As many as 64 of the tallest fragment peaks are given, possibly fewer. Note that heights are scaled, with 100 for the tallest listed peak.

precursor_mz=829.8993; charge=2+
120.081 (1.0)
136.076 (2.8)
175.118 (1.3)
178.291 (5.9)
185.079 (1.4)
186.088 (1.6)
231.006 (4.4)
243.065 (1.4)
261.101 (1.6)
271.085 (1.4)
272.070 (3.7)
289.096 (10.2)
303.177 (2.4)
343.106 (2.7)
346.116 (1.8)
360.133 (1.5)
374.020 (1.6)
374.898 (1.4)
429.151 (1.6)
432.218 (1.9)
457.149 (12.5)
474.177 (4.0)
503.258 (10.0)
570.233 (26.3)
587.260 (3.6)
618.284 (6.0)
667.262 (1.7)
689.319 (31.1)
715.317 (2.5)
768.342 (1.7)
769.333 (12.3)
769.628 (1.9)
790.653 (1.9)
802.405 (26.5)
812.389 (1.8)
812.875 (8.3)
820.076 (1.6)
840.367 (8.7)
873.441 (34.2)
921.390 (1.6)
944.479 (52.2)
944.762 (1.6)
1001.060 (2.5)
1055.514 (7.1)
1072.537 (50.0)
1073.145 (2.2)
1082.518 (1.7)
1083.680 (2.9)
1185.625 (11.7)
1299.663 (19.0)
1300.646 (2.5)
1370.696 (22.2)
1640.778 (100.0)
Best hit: QC[+57.0215]ANLQAAIADAEQR [very high]
Mods: carbamidomethylation on C2; Calculated monoisotopic mass: 1657.7842 Da; Error: -0.1 ppm; Bond coverage: 13 of 14; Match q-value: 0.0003; Observed mass: 1657.784 Da; Residues the ladder does not order: Q1-C2
What each peak is: y1 at 175.118, int(AN) at 186.088, a2 at 261.101, b2-H2O at 271.085, b2-NH3 at 272.070, b2 at 289.096, y2 at 303.177, b3-NH3 at 343.106, int(C[+57.0215]AN) at 346.116, b3 at 360.133, y3 at 432.218, b4-NH3 at 457.149, b4 at 474.177, y4 at 503.258, b5-NH3 at 570.233, b5 at 587.260, y5 at 618.284, y6 at 689.319, b6 at 715.317, b7-H2O at 768.342, b7-NH3 at 769.333, y7 at 802.405, b8-NH3 at 840.367, y8 at 873.441, y9 at 944.479, y10-NH3 at 1055.514, y10 at 1072.537, y11 at 1185.625, y12 at 1299.663, y13 at 1370.696

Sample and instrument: Material from Mus musculus was analysed. Protein digestion was performed with trypsin. What were the spectra measured on? Orbitrap Fusion Lumos. These are deconvoluted peaks, so an ion of higher charge, the precursor included, can appear at its 1+ m/z.